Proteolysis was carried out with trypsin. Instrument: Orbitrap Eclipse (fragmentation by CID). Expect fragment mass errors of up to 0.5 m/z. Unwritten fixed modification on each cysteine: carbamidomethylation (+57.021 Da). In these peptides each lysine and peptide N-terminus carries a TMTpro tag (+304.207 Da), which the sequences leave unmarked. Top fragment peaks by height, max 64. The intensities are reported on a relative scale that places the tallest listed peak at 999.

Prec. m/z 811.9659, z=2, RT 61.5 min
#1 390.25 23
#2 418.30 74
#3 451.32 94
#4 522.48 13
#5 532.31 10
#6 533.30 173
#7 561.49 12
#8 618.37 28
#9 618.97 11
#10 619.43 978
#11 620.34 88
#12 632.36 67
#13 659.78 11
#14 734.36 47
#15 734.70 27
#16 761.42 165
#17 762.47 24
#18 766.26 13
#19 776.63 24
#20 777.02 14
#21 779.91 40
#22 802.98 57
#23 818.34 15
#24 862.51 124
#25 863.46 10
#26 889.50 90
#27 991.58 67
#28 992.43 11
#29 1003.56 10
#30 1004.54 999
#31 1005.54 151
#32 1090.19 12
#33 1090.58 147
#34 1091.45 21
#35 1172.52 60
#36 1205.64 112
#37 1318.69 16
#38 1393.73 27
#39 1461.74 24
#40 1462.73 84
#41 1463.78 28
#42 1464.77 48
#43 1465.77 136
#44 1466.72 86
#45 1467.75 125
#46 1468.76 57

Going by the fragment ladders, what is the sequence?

The neutral mass calculated from the precursor m/z 811.9659 and charge 2+ is 1621.917 Da.

y series from the C-terminal end, starting value H2O + H+ (19.018):
y1 451.32: +432.30 = K(+304.21)
y3 619.43: +168.11 = a mass that would fit A + P
y4 734.36: +114.93 = D
y? 862.51: +128.15 = a mass that would fit Q, or A + G
y? 991.58: +129.07 = E
y? 1090.58: +99.00 = V
y? 1205.64: +115.06 = D
How far from the last y ion to MH+? 417.28 = L/I with the terminal +304.21

b fragments, read from the N-terminus, starting with one proton (1.007):
b1 418.30: +417.29 = L/I with the terminal +304.21
b2 533.30: +115.00 = D
b3 632.36: +99.06 = V
b4 761.42: +129.06 = E
b? 889.50: +128.08 = a mass that would fit Q, or A + G
b? 1004.54: +115.04 = D
b? 1172.52: +167.98 = a mass that would fit A + P
End of the b ladder to MH+ - H2O: 432.39 = K(+304.21)

These singly charged ions give only part of the sequence: LDVE{128.08}D{167.98}K. I and L are not distinguished.

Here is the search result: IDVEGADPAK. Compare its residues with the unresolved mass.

The gap of 128.08 is GA, calculated 128.059.
The gap of 167.98 is PA, calculated 168.090.
The whole peptide comes to 1621.917 Da, against 1621.917 measured.

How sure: 0.99
Annotation: {"390.25": "a1", "418.30": "b1", "451.32": "y1", "533.30": "b2", "619.43": "y3", "620.34": "y3 isotope", "632.36": "b3", "734.36": "y4", "761.42": "b4", "762.47": "b4 isotope", "802.98": "prec-H2O++", "862.51": "y6", "863.46": "y6 isotope", "889.50": "b6", "991.58": "y7", "992.43": "y7 isotope", "1004.54": "b7", "1005.54": "b7 isotope", "1090.58": "y8", "1091.45": "y8 isotope", "1172.52": "b9", "1205.64": "y9"}